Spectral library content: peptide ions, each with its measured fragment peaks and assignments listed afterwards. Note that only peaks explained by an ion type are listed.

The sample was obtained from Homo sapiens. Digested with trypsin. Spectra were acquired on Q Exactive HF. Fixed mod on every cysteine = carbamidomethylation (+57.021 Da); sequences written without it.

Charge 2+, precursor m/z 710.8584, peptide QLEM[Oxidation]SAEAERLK
[129.102 14] "y1-H2O"
[130.087 6] "y1-NH3"
[147.113 13] "y1"
[214.155 53] "a2"
[224.140 19] "b2-H2O"
[225.123 15] "b2-NH3"
[242.150 22] "b2"
[259.074 5] "int. EM[Oxidation]-H2O"
[277.085 12] "int. EM[Oxidation]"
[353.184 11] "b3-H2O"
[354.166 22] "b3-NH3"
[371.193 10] "b3"
[416.298 14] "y3"
[443.242 7] "y8-H2O(2+)"
[493.768 7] "y9-CH4SO(2+)"
[501.202 11] "b4-NH3"
[525.768 11] "y9(2+)"
[545.343 11] "y4"
[558.289 9] "y10-CH4SO(2+)"
[572.260 7] "b10-H2O(2+)"
[581.280 9] "y10-H2O(2+)"
[590.289 11] "y10(2+)"
[616.380 34] "y5"
[637.808 11] "b11(2+)"
[646.831 7] "y11(2+)"
[678.859 14] "precursor-CH4SO(2+)"
[701.855 100] "precursor-H2O(2+)"
[727.410 6] "y6-H2O"
[745.421 39] "y6"
[816.459 39] "y7"
[885.478 11] "y8-H2O"
[903.492 68] "y8"
[986.529 30] "y9-CH4SO"
[1050.528 24] "y9"
[1115.571 44] "y10-CH4SO"
[1161.551 7] "y10-H2O"
[1179.570 38] "y10"
Probability: 0.99